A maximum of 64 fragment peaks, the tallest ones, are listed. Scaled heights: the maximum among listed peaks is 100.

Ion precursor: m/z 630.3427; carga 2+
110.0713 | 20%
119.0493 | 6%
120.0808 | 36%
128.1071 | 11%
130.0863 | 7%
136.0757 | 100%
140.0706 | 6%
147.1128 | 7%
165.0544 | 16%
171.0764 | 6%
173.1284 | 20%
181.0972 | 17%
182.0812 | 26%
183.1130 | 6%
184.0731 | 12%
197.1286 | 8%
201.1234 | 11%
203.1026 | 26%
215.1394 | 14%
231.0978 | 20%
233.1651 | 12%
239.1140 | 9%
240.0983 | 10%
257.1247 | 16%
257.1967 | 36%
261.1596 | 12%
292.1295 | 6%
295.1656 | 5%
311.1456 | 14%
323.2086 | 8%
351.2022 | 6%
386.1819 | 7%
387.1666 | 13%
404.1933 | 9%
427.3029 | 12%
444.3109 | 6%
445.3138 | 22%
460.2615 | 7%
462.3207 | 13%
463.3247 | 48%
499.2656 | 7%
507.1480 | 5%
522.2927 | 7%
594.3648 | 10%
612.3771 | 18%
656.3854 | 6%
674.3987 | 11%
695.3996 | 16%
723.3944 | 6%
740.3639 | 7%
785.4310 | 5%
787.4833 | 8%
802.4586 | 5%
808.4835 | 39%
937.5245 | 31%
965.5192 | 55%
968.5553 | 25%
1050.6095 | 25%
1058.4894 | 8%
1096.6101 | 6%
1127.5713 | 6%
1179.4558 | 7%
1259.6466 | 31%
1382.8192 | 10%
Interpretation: YQKRFIELY
Estimated confidence: 99%
Chemical formula: C61H90N14O15
Precursor mass error: -0.1 ppm
Cleavages seen: 5 of 8
Protein: Coiled-coil domain-containing protein 93 (CCDC93, Q567U6)
Protein positions: 497-505
Neutral mass: 1258.671 Da
Ion assignments:
imm Y	136.08
b7	965.52
imm F	120.08
a7	937.52
y1	182.08
y7	968.56
a5	695.40
b5	723.39
b2	292.13
y8	1096.61
y2	295.17

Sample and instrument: The sample material stems from Homo sapiens. Sample details: material: lung tumor tissue; clinical group: non-small cell lung carcinoma; extract: MHC class I immunoprecipitation (W6/32), eluted peptides. A protease was not used on the sample before the peptides were measured. Mass spectrometer used: orbitrap.